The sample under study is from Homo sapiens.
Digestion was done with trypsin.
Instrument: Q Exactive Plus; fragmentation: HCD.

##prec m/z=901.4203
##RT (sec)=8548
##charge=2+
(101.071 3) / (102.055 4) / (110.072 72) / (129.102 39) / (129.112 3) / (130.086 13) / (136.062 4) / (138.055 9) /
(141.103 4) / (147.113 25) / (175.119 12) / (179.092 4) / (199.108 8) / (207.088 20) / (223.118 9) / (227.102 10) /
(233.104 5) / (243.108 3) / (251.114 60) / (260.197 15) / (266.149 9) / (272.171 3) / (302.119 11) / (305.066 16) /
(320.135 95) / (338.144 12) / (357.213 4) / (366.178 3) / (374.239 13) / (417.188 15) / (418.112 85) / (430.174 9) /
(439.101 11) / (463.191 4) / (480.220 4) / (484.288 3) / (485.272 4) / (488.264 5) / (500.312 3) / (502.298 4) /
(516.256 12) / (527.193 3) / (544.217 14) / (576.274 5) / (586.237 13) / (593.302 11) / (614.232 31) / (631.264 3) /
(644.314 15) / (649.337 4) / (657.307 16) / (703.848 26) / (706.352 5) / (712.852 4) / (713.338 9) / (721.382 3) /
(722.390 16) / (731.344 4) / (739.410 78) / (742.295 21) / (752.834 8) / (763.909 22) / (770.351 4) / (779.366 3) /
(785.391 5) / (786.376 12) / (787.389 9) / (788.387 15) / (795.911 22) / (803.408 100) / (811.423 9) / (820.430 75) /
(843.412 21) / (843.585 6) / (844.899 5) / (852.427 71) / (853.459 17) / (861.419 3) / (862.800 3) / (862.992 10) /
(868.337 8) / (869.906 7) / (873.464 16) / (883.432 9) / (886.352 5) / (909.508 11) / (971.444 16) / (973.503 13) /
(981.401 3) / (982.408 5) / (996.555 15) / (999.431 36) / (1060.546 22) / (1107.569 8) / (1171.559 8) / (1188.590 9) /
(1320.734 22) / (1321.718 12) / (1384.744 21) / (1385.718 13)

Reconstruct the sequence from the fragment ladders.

Neutral precursor mass: 1800.826 Da, from m/z 901.4203 at charge 2+.

y series, C-terminal end first, starting from the mass of water plus a proton (19.018):
y1 147.113: +128.095 = K
y2 260.197: +113.084 = L/I
y3 374.239: +114.042 = N
y4 502.298: +128.059 = Q
y5 649.337: +147.039 = M(+15.99)
y6 706.352: +57.015 = G
y7 803.408: +97.056 = P
y9 973.503: +170.095 = a gap (could be A + V, or G + L/I, in either order)
y10 1060.546: +87.043 = S
y11 1188.590: +128.044 = Q
The whole peptide (MH+) lies 613.24 above the last y ion, matching a gap, not read here

b series | from N-terminus | start H+ (1.007):
b2 251.114: +250.107 = a gap (could be S + Y, in either order)
b3 418.112: +166.998 = S(+79.97)
b5 614.232: +196.120 = a gap (could be P + V, in either order)
b6 742.295: +128.063 = Q
b8 886.352: +144.057 = a gap (could be G + S, in either order)
b9 999.431: +113.079 = L/I

Across the two ladders, b 886.352 to the complement of y 973.503: 57.01 = G

Sequence with mass gaps: (250.107 Da)S[+79.9663](196.120 Da)QSGLPGM[+15.9949]QNLK. Mass does not tell L from I, so L stands for either.

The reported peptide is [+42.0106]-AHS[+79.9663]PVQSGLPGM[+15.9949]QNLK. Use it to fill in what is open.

- [+42.0106]-AH: calculated 250.107, observed 250.107
- PV: calculated 196.121, observed 196.120
Its calculated mass is 1800.823 Da, and the precursor gives 1800.826.

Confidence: 99%
Fragment assignments:
- imm(Q), 101.071
- imm(H), 110.072
- y1-H2O+, 129.102
- y1-NH3+, 130.086
- y1+, 147.113
- a2+, 223.118
- b2-H2O+, 233.104
- int(QN), 243.108
- b2+, 251.114
- y2+, 260.197
- int(PGM[+15.9949]), 302.119
- int(HS[+79.9663]), 305.066
- b3-H3PO4+, 320.135
- y3-NH3+, 357.213
- y3+, 374.239
- b4-H3PO4+, 417.188
- b3+, 418.112
- int(PGM[+15.9949]Q), 430.174
- y4-H2O+, 484.288
- y4-NH3+, 485.272
- y4+, 502.298
- b5-H3PO4+, 516.256
- int(PGM[+15.9949]QN), 544.217
- a5+, 586.237
- b5+, 614.232
- b6-H3PO4+, 644.314
- y5+, 649.337
- int(PGM[+15.9949]QNL), 657.307
- y6+, 706.352
- b7-H3PO4+, 731.344
- y7-CH4SO+, 739.410
- b6+, 742.295
- b15-H3PO4++, 779.366
- y7-NH3+, 786.376
- y15-H3PO4++, 795.911
- y7+, 803.408
- y15++, 844.899
- precursor-H3PO4++, 852.427
- b8-H2O+, 868.337
- b8+, 886.352
- y9+, 973.503
- b9-NH3+, 982.408
- b9+, 999.431
- y10+, 1060.546
- y11-NH3+, 1171.559
- y11+, 1188.590
- y13-CH4SO+, 1320.734
- y13+, 1384.744